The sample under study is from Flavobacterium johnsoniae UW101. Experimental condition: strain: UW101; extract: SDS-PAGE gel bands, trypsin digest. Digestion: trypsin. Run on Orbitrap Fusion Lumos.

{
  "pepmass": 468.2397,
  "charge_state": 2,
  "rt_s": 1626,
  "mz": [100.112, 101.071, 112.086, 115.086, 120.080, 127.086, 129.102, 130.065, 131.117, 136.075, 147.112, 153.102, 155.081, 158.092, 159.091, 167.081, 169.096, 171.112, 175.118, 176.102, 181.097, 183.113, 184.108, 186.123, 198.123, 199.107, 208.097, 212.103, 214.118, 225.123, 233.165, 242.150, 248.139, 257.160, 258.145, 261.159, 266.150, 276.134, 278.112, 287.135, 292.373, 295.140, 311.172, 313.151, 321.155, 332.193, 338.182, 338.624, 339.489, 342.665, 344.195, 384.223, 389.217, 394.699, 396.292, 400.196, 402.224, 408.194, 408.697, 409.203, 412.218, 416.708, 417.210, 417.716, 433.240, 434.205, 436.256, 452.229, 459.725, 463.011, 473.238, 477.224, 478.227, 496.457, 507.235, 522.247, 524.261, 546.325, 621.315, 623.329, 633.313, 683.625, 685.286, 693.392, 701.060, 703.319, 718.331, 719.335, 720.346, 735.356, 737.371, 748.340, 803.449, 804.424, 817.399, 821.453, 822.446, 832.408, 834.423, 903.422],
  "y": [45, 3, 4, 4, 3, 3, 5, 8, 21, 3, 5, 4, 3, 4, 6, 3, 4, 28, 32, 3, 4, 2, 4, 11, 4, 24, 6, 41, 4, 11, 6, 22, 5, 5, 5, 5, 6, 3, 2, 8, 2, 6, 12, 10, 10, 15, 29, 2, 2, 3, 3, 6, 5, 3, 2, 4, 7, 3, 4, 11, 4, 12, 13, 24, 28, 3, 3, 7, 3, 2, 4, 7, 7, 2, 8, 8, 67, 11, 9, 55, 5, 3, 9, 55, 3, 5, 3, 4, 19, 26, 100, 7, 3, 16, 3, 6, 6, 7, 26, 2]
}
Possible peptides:
* TPNVWYR (0.99)
PTMs: none
Molecular formula: C44H62N12O11
Precursor mass error: -1.3 ppm
Bonds covered: 6 of 6
Protein: Carbohydrate binding module family 6 protein (Fjoh_3324, A5FEN6)
Organism: Flavobacterium johnsoniae
Ion assignments: {"y1+": 175.12, "y2+": 338.18, "y3+": 524.26, "y4+": 623.33, "y5+": 737.37, "y6+": 834.42, "y6++": 417.72, "b2+": 199.11, "b3+": 313.15, "b4+": 412.22, "y1-NH3+": 158.09, "y2-NH3+": 321.16, "y3-NH3+": 507.24, "y5-NH3+": 720.35, "y6-NH3+": 817.40, "y6-NH3++": 409.20, "b2-H2O+": 181.10, "b3-H2O+": 295.14, "a2+": 171.11, "a4+": 384.22, "precursor-NH3++": 459.73, "int(PN-CO)": 184.11, "int(NV-CO)": 186.12, "int(PN)": 212.10, "int(NV)": 214.12, "int(PNV)": 311.17, "int(NVW)": 400.20, "Imm-R-NH3": 112.09, "Imm-Y": 136.08, "Imm-W": 159.09}
Likely also present: IQFITGQK (2+), giving y1+ 147.11, b2+ 242.15, y3+ 332.19, b3+ 389.22, y4+ 433.24, y5+ 546.33, y6+ 693.39, y7+ 821.45